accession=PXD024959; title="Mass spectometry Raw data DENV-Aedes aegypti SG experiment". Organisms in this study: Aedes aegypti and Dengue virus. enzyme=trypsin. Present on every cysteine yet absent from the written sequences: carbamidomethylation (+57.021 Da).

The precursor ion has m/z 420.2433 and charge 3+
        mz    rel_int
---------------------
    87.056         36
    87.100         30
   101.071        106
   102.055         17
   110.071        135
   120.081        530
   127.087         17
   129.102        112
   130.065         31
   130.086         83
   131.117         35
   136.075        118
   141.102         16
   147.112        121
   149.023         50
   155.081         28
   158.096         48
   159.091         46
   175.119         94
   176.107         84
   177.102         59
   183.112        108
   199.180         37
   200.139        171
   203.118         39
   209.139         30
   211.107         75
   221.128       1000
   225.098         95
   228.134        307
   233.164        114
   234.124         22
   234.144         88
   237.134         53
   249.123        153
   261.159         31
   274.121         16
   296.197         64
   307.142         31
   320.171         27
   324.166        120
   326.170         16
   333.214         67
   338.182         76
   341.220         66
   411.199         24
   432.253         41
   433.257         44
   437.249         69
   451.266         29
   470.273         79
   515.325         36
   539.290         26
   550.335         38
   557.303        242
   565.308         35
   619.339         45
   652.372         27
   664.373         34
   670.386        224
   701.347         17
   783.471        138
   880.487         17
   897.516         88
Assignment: TFLNLLSHVSK - 99%
Modified residues: none
Chemical formula: C58H95N15O16
Theoretical neutral mass: 1257.7081 Da
Share of listed intensity explained: 75%
Backbone bonds with an ion: 9 of 10
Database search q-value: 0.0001
Observed mass: 1257.708 Da
Order taken from the database: T1-F2
Fragment matches: {"221.128": "a(2)", "120.081": "imm(F)", "228.134": "int. LN", "557.303": "y(5)", "670.386": "y(6)", "200.139": "int. LN-28", "249.123": "b(2)", "783.471": "y(7)", "110.071": "imm(H)", "147.112": "y(1)", "324.166": "int. SHV", "233.164": "int. FL-28", "129.102": "y(1)-18", "225.098": "int. SH", "234.144": "y(2)", "897.516": "y(8)", "130.086": "y(1)-17", "470.273": "y(4)", "338.182": "int. LSH", "437.249": "int. LSHV", "333.214": "y(3)", "341.220": "int. LNL", "237.134": "int. HV", "87.056": "imm(N)", "261.159": "int. FL", "209.139": "int. HV-28", "451.266": "int. LLSH", "652.372": "y(6)-18", "320.171": "int. LSH-18", "539.290": "y(5)-18", "411.199": "int. SHVS", "880.487": "y(8)-17"}